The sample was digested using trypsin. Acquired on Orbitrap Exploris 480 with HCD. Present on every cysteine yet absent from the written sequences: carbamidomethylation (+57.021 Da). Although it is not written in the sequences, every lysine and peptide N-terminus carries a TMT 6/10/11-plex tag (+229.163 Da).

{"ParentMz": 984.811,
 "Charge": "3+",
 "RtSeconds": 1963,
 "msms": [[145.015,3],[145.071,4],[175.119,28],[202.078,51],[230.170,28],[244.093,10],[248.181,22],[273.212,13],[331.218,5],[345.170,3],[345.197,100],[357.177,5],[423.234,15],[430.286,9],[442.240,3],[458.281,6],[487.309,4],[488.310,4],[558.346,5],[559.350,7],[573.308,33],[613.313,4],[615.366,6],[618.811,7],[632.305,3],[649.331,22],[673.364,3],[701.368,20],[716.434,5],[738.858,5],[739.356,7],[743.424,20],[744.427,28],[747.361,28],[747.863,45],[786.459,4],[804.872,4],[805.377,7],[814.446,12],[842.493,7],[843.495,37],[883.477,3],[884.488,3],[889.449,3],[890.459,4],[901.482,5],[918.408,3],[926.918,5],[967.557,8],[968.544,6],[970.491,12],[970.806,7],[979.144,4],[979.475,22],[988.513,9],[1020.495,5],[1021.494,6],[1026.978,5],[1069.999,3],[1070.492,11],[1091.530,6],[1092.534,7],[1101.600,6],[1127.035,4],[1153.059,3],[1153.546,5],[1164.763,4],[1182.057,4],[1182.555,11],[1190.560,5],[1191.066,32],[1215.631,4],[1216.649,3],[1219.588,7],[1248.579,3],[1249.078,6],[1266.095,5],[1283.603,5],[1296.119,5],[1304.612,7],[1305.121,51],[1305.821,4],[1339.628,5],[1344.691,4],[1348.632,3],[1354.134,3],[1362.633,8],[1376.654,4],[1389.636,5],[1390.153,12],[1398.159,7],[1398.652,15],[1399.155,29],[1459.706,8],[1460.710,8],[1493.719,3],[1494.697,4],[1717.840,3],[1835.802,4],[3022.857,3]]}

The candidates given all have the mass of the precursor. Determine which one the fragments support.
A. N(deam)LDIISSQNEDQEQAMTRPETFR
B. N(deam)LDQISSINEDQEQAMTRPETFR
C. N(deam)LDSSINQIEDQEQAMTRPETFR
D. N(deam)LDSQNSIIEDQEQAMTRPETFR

Option B. Matched b and y ions stand at 17 for A, 21 for B, 16 for C and 16 for D.

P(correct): 99%
Annotation:
175.119: y1
423.234: y3
649.331: y5
618.811: y10 2+
1493.719: y12
747.361: y12 2+
804.872: y13 2+
1069.999: y18 2+
1190.560: y20 2+
1304.612: y22 2+
345.197: b1
458.281: b2
573.308: b3
701.368: b4
814.446: b5
901.482: b6
988.513: b7
1101.600: b8
1215.631: b9
1344.691: b10
1459.706: b11
632.305: y5-NH3
889.449: y7-NH3
1020.495: y8-NH3
1091.530: y9-NH3
1219.588: y10-NH3
1348.632: y11-NH3
738.858: y12-NH3 2+
1182.057: y20-NH3 2+
1296.119: y22-NH3 2+
883.477: b6-H2O
970.491: b7-H2O
430.286: a2
786.459: a5
979.144: p-NH3 3+
357.177: int LDQ
230.170: tag ion
739.356: y12-NH3 2+ iso1
747.863: y12 2+ iso1
805.377: y13 2+ iso1
884.488: b6-H2O iso1
1021.494: y8-NH3 iso1
1092.534: y9-NH3 iso1
1182.555: y20-NH3 2+ iso1
1460.710: b11 iso1